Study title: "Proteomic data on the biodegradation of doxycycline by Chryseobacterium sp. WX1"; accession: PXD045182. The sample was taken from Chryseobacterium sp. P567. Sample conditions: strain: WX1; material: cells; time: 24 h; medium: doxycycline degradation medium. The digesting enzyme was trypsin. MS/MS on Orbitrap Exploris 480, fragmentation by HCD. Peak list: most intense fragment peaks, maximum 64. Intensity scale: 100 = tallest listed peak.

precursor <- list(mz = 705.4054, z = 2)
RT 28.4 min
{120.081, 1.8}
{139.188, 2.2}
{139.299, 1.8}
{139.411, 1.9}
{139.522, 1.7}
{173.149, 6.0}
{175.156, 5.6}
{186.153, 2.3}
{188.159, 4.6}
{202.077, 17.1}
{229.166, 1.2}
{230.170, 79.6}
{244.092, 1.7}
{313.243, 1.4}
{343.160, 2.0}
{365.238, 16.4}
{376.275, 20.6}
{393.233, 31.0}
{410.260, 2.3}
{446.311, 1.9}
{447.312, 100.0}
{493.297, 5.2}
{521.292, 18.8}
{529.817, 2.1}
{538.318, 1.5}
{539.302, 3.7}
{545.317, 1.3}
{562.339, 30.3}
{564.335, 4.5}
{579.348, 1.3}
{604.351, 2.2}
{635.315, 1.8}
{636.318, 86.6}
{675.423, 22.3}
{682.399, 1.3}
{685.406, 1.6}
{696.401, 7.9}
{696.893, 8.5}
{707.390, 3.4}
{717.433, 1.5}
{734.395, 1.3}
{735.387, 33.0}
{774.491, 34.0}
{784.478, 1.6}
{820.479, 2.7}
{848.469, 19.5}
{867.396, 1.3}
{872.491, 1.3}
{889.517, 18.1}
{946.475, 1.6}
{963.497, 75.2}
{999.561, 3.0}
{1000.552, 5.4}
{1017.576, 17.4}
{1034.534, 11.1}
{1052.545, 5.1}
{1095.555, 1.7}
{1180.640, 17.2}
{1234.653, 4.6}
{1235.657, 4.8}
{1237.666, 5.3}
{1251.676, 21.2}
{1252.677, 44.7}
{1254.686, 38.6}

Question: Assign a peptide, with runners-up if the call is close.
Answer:
1. [TMT6plex]-YQDVIDAK[TMT6plex] | 0.99

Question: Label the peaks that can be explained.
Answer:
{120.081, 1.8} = unknown
{139.188, 2.2} = unknown
{139.299, 1.8} = unknown
{139.411, 1.9} = unknown
{139.522, 1.7} = unknown
{173.149, 6.0} = unknown
{175.156, 5.6} = unknown
{186.153, 2.3} = unknown
{188.159, 4.6} = unknown
{202.077, 17.1} = unknown
{229.166, 1.2} = unknown
{230.170, 79.6} = cleaved tag
{244.092, 1.7} = QD internal
{313.243, 1.4} = unknown
{343.160, 2.0} = QDV internal
{365.238, 16.4} = a1
{376.275, 20.6} = y1
{393.233, 31.0} = b1
{410.260, 2.3} = unknown
{446.311, 1.9} = unknown
{447.312, 100.0} = y2
{493.297, 5.2} = a2
{521.292, 18.8} = b2
{529.817, 2.1} = unknown
{538.318, 1.5} = unknown
{539.302, 3.7} = unknown
{545.317, 1.3} = y3-NH3
{562.339, 30.3} = y3
{564.335, 4.5} = unknown
{579.348, 1.3} = unknown
{604.351, 2.2} = unknown
{635.315, 1.8} = unknown
{636.318, 86.6} = b3
{675.423, 22.3} = y4
{682.399, 1.3} = unknown
{685.406, 1.6} = unknown
{696.401, 7.9} = p-H2O++
{696.893, 8.5} = p-NH3++
{707.390, 3.4} = a4
{717.433, 1.5} = unknown
{734.395, 1.3} = unknown
{735.387, 33.0} = b4
{774.491, 34.0} = y5
{784.478, 1.6} = unknown
{820.479, 2.7} = a5
{848.469, 19.5} = b5
{867.396, 1.3} = unknown
{872.491, 1.3} = y6-NH3
{889.517, 18.1} = y6
{946.475, 1.6} = b6-NH3
{963.497, 75.2} = b6
{999.561, 3.0} = y7-H2O
{1000.552, 5.4} = y7-NH3
{1017.576, 17.4} = y7
{1034.534, 11.1} = b7
{1052.545, 5.1} = unknown
{1095.555, 1.7} = unknown
{1180.640, 17.2} = unknown
{1234.653, 4.6} = unknown
{1235.657, 4.8} = unknown
{1237.666, 5.3} = unknown
{1251.676, 21.2} = unknown
{1252.677, 44.7} = unknown
{1254.686, 38.6} = unknown